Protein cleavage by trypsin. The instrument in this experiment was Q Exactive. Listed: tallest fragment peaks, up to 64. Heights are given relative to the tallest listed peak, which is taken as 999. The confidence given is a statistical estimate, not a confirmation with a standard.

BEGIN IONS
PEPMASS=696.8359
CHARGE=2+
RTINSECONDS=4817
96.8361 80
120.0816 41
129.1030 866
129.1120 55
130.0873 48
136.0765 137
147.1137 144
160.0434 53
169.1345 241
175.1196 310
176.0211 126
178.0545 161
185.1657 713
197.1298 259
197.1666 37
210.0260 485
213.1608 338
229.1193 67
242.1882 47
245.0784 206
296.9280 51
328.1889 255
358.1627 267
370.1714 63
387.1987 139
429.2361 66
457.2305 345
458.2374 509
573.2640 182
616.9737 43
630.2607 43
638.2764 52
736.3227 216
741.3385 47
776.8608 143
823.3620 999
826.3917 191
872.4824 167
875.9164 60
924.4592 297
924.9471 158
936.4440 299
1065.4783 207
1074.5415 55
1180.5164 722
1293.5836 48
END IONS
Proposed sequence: VLDEISYDAPDR
Posterior probability: 99%
Other possibilities: none in contention
Formula: C60H93N15O23; Intensity explained: 61%; Cleavages seen: 10 of 11; Precursor neutral mass: 1391.657 Da
Fragment matches: Imm-Y (136.0765); y1 (175.1196); a2 (185.1657); b2 (213.1608); internal LD (229.1193); internal DE (245.0784); b3 (328.1889); internal LDE (358.1627); y3-NH3 (370.1714); y3 (387.1987); a4 (429.2361); b4 (457.2305); y4 (458.2374); y5 (573.2640); y6 (736.3227); y7 (823.3620); y8 (936.4440); y9 (1065.4783); y10 (1180.5164); y11 (1293.5836)